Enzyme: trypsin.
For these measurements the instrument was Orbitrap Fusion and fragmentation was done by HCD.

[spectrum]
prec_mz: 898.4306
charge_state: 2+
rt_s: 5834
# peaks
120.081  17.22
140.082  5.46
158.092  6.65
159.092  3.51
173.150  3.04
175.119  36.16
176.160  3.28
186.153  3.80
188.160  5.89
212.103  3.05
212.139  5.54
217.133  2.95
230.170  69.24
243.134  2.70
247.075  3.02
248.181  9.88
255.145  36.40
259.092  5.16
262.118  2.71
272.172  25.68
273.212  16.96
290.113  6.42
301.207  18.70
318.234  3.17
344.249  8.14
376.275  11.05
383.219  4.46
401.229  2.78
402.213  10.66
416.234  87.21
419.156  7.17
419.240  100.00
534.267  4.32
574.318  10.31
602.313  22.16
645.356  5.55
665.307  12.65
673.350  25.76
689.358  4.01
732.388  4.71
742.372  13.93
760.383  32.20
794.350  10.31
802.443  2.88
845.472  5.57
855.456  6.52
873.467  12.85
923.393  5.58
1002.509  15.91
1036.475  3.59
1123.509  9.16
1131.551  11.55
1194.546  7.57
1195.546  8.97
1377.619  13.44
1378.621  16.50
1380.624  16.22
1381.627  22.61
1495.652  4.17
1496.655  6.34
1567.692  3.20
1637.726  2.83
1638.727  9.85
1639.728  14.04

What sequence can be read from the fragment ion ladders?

Precursor m/z 898.4306 at 2+ works out to 1794.847 Da neutral mass.

y ladder as read from the C-terminus, with water plus a proton (19.018) as the base:
y1 175.119: +156.101 = R
y2 272.172: +97.053 = P
y3 419.240: +147.068 = F
y4 534.267: +115.027 = D
y5 665.307: +131.040 = M
y6 794.350: +129.043 = E
y7 923.393: +129.043 = E
y8 1036.475: +113.082 = L/I
y9 1123.509: +87.034 = S
y10 1194.546: +71.037 = A
y11 1380.624: +186.078 = W
y12 1495.652: +115.028 = D
Final y -> MH+: 300.20 = A with the terminal +229.16

The b-ion series, read from the N-terminus, with a start of 1.007 (one proton):
b1 301.207: +300.200 = A with the terminal +229.16
b2 416.234: +115.027 = D
b3 602.313: +186.079 = W
b4 673.350: +71.037 = A
b5 760.383: +87.033 = S
b6 873.467: +113.084 = L/I
b7 1002.509: +129.042 = E
b8 1131.551: +129.042 = E
b10 1377.619: +246.068 = a gap, perhaps D + M
Beyond the last b ion, up to the whole peptide (MH+, less water): 400.22 = a gap that this step does not resolve

The match is [TMT6plex]-ADWASIEEMDFPR (calculated mass 1794.845 Da). The masses do not tell L from I, so that choice is not read from the ladders.

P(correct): 0.99
Assigned peaks:
* 120.08 = immonium F
* 158.09 = y1-NH3
* 159.09 = immonium W
* 175.12 = y1
* 230.17 = tag ion
* 243.13 = int IE
* 247.08 = int MD
* 255.15 = y2-NH3
* 259.09 = int EE
* 272.17 = y2
* 273.21 = a1
* 301.21 = b1
* 401.23 = y3-H2O
* 402.21 = y3-NH3
* 416.23 = b2
* 419.24 = y3
* 534.27 = y4
* 574.32 = a3
* 602.31 = b3
* 645.36 = a4
* 665.31 = y5
* 673.35 = b4
* 732.39 = a5
* 742.37 = b5-H2O
* 760.38 = b5
* 794.35 = y6
* 845.47 = a6
* 855.46 = b6-H2O
* 873.47 = b6
* 923.39 = y7
* 1002.51 = b7
* 1036.48 = y8
* 1123.51 = y9
* 1131.55 = b8
* 1194.55 = y10
* 1195.55 = y10 isotope
* 1377.62 = b10
* 1378.62 = b10 isotope
* 1380.62 = y11
* 1381.63 = y11 isotope
* 1495.65 = y12
* 1496.66 = y12 isotope